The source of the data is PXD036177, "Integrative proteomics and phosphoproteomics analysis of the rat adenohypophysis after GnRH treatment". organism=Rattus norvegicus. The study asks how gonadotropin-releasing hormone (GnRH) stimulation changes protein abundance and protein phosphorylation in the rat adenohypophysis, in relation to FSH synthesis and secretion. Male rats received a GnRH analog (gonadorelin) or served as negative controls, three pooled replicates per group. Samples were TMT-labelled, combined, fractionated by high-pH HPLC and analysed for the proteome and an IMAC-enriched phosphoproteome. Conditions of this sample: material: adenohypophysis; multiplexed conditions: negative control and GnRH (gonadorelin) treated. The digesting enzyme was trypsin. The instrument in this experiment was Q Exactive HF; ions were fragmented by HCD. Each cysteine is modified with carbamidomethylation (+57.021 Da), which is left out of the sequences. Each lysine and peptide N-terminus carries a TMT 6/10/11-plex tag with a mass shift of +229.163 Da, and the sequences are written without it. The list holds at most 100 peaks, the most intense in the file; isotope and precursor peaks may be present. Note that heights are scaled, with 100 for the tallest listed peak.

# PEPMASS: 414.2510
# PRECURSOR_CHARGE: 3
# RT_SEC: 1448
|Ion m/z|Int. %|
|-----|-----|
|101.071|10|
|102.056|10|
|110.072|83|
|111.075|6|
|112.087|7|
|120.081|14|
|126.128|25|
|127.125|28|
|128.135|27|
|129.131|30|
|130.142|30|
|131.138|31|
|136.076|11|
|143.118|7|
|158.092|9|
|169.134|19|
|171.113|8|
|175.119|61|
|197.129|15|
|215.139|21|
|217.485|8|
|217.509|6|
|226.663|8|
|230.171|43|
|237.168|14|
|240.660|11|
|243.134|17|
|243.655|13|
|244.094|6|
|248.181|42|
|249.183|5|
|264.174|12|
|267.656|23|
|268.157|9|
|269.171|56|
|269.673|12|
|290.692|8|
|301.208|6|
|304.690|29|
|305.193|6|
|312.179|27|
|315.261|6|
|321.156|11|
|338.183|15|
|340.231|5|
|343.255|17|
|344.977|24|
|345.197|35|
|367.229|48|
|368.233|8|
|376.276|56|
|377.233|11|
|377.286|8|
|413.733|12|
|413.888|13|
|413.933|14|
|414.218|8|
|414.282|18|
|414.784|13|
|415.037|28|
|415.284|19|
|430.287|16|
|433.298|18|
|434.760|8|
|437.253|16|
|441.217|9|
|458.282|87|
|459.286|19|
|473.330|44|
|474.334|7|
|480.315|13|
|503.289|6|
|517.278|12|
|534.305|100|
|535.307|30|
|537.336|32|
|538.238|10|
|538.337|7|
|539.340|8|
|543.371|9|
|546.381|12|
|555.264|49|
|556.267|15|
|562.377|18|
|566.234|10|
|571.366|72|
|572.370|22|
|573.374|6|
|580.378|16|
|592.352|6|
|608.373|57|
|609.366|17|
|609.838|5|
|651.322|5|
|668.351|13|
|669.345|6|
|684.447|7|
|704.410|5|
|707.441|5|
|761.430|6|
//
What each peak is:
110.072 H immonium
111.075 H immonium M+1
112.087 R-NH3 immonium
126.128 tag reporter
127.125 tag reporter
128.135 tag reporter
129.131 tag reporter
130.142 tag reporter
131.138 tag reporter
136.076 Y immonium
158.092 y1-NH3
175.119 y1
230.171 intact tag
240.660 b2++
267.656 y4++
268.157 y4++ M+1
269.171 b3++
269.673 b3++ M+1
304.690 b4++
305.193 b4++ M+1
321.156 y2-NH3
338.183 y2
367.229 b1
368.233 b1 M+1
437.253 y3
480.315 b2
517.278 y4-NH3
534.305 y4
535.307 y4 M+1
537.336 b3
538.337 b3 M+1
580.378 a4
608.373 b4
704.410 y6
707.441 b5
761.430 y7
Top candidate: HLGAVPVYR (confidence 0.99)
PTMs: only the fixed ones; Chemical formula: C55[13C]4H94N15[15N]O13; Precursor error: +1.7 ppm; Share of listed intensity explained: 46%; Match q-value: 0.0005; From protein: GDP-fucose protein O-fucosyltransferase 4 (Fut11, Q68FV3); Position in protein: 299-307; Taxon: Rattus norvegicus; Termini: one end was not made by the enzyme; Order not fixed by the main ion series: none